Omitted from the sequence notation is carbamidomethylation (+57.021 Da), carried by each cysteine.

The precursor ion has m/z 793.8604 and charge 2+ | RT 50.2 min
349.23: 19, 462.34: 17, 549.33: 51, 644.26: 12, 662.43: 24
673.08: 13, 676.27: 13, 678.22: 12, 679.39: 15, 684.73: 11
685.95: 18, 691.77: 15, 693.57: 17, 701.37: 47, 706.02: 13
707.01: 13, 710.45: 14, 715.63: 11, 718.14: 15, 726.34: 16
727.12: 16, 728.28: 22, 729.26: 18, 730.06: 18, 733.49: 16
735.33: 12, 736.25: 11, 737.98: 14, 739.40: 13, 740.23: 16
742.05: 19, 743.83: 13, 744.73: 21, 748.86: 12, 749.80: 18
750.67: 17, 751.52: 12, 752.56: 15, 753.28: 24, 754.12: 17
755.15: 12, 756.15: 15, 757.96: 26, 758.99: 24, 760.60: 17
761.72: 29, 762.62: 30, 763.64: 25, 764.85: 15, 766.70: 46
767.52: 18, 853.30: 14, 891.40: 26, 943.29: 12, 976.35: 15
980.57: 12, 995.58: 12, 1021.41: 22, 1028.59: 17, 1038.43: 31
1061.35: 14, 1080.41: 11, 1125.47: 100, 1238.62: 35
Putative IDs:
#1 NAYLSM[+15.9949]NDISTEGR: 0.99
Modifications: oxidation on M6
Elemental formula: C64H103N19O26S
Precursor error: +1.3 ppm
Taxon: Bos taurus
Measured neutral mass: 1585.706 Da
Stretches of unproven order: N1-A2, N7-D8, I9-R14
Marked peaks: 1125.47 y(10); 549.33 y(5) or b(5); 701.37 y(12) 2+; 1238.62 y(11); 1038.43 y(9); 891.40 y(8); 662.43 y(6); 1021.41 b(9)-NH3 or y(9)-NH3; 349.23 b(3); 462.34 y(4) or b(4); 679.39 b(6)-NH3; 678.22 b(6)-H2O

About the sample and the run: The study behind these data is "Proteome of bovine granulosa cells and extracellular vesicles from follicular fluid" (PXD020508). Species sampled: Bos taurus. Sample conditions: material: follicular fluid extracellular vesicles; setting: small antral follicles 3-6 mm; extract: SDS-PAGE 10 bands, in-gel trypsin digest. The protease here was trypsin. For these measurements the instrument was LTQ Orbitrap Velos. Fragment masses are of low resolution, good to about 0.5 m/z.